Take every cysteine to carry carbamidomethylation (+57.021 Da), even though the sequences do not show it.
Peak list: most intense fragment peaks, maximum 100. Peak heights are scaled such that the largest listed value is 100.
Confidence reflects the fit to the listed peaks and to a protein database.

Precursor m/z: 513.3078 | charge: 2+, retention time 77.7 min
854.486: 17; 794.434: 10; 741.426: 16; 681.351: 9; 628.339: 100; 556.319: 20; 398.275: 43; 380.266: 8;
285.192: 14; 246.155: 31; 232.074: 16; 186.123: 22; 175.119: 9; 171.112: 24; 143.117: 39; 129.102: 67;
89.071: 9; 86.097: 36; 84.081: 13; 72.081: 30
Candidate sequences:
- VGKLPGLDAR	0.90
Modifications: none
Chemical formula: C45H80N14O13
Precursor mass error: -1.8 ppm
Explained intensity: 85%
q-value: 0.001
Taxon: Pseudomonas putida
Neutral mass: 1024.601 Da
Peak identities: {"72.081": "immonium V", "84.081": "immonium K-17", "86.097": "immonium L/I", "129.102": "a2", "143.117": "GL-28 internal", "171.112": "GL internal", "175.119": "y1", "186.123": "GK internal", "246.155": "y2", "285.192": "b3", "380.266": "b4-18", "398.275": "b4", "628.339": "y6", "741.426": "y7"}

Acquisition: This one is from Pseudomonas putida KT2440. Sample conditions: strain: PaW85 (KT2440 isogenic); material: whole cells; genotype: rluA deletion; medium: M9 glucose + casamino acids; time: mid-log phase. The digest was prepared with trypsin. The mass spectrometer was LTQ Orbitrap XL.